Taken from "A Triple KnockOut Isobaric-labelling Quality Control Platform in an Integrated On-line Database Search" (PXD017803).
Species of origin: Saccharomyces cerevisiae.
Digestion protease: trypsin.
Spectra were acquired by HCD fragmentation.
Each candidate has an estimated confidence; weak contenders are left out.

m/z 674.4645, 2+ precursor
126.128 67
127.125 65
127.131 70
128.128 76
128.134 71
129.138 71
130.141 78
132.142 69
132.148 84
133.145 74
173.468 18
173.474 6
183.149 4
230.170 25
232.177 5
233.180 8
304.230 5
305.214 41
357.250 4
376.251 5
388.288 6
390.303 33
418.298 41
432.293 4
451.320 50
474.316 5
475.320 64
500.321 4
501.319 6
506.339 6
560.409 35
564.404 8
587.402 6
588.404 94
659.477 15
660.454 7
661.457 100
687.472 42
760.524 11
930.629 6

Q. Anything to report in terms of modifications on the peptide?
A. Yes. Reportable: an iTRAQ 8-plex tag on the N-terminus and an iTRAQ 8-plex tag on K7.

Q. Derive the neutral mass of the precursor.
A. A neutral mass of 1346.914 Da follows from (m/z − 1.00728) × 2.

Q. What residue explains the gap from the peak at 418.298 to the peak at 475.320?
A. The observed gap, 57.022, agrees with the residue mass of glycine (G), 57.021.

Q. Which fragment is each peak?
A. 451.320 (y1 +K[iTRAQ8plex]); 564.404 (y2 +L); 661.457 (y3 +P); 760.524 (y4 +V); 930.629 (y6 +GL); 418.298 (b1 +[iTRAQ8plex]-I); 475.320 (b2 +G); 588.404 (b3 +L); 687.472 (b4 +V); 390.303 (a1); 560.409 (a3); 659.477 (a4); 305.214 (cleaved tag)

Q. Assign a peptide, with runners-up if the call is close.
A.
1. [iTRAQ8plex]-IGLVPLK[iTRAQ8plex], probability 0.99

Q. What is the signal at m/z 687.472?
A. m/z 687.472 corresponds to b4, i.e. the first 4 residues (IGLV), charge 1+.

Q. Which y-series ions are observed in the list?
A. y1, y2, y3, y4 and y6.

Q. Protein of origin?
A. DNA-directed RNA polymerases I and III subunit RPAC1 (RPC40, P07703), residues 101 to 107.

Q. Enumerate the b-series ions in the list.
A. b1, b2, b3 and b4.